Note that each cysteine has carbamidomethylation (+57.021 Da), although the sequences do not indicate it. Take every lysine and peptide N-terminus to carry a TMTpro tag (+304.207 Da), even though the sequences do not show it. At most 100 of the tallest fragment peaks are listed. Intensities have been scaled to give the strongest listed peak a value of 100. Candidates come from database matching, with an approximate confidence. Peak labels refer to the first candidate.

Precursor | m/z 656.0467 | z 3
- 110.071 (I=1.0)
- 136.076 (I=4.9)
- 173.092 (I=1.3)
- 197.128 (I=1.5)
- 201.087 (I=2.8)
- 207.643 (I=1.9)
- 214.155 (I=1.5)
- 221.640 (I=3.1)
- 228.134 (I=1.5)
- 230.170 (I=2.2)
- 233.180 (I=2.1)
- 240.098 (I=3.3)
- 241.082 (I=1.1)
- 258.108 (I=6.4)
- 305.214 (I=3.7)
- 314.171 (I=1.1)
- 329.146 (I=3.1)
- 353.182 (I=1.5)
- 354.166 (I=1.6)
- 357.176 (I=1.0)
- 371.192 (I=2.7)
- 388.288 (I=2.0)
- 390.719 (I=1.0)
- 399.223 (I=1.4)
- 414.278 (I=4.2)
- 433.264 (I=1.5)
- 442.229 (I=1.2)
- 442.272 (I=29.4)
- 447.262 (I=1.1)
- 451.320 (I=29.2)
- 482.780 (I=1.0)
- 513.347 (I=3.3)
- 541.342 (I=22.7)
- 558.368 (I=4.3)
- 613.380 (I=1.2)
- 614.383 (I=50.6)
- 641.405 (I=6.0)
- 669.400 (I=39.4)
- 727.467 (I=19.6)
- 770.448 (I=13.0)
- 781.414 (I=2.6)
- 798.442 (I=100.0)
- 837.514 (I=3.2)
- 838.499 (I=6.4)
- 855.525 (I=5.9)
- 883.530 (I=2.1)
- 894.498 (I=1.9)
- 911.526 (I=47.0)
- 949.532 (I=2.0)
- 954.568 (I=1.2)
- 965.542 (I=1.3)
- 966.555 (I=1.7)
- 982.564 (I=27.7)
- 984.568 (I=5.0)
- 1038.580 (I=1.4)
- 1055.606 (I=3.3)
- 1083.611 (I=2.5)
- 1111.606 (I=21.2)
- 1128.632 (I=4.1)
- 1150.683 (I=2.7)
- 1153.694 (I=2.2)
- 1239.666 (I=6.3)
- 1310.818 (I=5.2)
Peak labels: y1+ 451.320, y2+ 614.383, y3+ 727.467, y4+ 855.525, y5+ 984.568, y6+ 1055.606, b1+ 442.272, b1++ 221.640, b2+ 541.342, b3+ 669.400, b4+ 798.442, b5+ 911.526, b6+ 982.564, b7+ 1111.606, b8+ 1239.666, y4-H2O+ 837.514, y4-NH3+ 838.499, y5-H2O+ 966.555, y6-NH3+ 1038.580, y7-H2O+ 1150.683, b4-NH3+ 781.414, b4-H2O++ 390.719, b5-NH3+ 894.498, b5-H2O++ 447.262, b6-NH3+ 965.542, b6-H2O++ 482.780, a1+ 414.278, a2+ 513.347, a3+ 641.405, a4+ 770.448, a5+ 883.530, a6+ 954.568, a7+ 1083.611, internal-AE-CO 173.092, internal-AE 201.087, internal-VQ 228.134, internal-QE-H2O 240.098, internal-QE 258.108, internal-ELA 314.171, internal-AEQ 329.146, internal-QEL-H2O 353.182, internal-VQE 357.176, internal-QEL 371.192, internal-QELA 442.229, imm. H 110.071, imm. Y 136.076, whole tag 305.214
Sequence: HVQELAEQLYK
Confidence: 99%
Molecular formula: C77[13C]14H146N18[15N]4O25; Error: +0.1 ppm; Explained intensity: 93%; Cleavages seen: 10 of 10; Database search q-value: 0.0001; Order not fixed by the main ion series: none

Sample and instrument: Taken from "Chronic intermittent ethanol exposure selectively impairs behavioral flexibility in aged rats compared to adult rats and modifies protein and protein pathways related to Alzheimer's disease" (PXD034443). Derived from Rattus norvegicus. Recorded for this sample: material: hippocampus; time: aged (70 weeks old at start); tmt mix: ethanol gavage and water gavage rats; fraction: 3. Digestion of the proteins employed trypsin. Instrument used: Q Exactive HF.